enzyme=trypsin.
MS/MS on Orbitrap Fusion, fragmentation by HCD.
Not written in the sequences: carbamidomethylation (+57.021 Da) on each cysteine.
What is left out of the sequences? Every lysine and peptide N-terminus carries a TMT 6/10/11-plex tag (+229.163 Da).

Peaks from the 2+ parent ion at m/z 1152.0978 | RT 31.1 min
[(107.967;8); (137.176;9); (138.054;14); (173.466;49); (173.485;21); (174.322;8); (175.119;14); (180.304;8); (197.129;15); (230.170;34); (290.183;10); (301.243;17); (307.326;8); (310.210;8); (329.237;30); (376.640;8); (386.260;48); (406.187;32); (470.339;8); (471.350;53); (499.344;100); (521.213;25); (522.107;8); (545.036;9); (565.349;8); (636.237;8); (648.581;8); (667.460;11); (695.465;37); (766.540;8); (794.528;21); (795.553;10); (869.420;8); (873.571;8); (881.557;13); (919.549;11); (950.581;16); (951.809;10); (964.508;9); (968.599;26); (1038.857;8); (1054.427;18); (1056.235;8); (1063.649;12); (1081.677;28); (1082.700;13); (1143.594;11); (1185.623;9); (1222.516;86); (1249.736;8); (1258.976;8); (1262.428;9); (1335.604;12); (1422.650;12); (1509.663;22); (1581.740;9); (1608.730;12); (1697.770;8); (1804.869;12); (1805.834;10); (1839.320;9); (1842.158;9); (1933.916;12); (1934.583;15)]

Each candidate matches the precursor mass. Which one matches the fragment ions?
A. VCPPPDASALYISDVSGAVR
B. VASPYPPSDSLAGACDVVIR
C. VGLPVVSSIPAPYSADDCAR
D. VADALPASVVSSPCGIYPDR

Answer: C
The b and y ion matches total 2 for A, 3 for B, 18 for C and 2 for D.

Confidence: 0.99
Assigned peaks: 175.119 y(1); 197.129 int PV; 230.170 intact tag; 301.243 a(1); 310.210 int LPV; 329.237 b(1); 386.260 b(2); 406.187 y(3); 471.350 a(3); 499.344 b(3); 521.213 y(4); 636.237 y(5); 695.465 b(5); 766.540 a(6); 794.528 b(6); 881.557 b(7); 950.581 b(8)-18; 968.599 b(8); 1054.427 y(9); 1081.677 b(9); 1143.594 prec-17^2; 1222.516 y(11); 1335.604 y(12); 1509.663 y(14); 1608.730 y(15); 1804.869 y(17)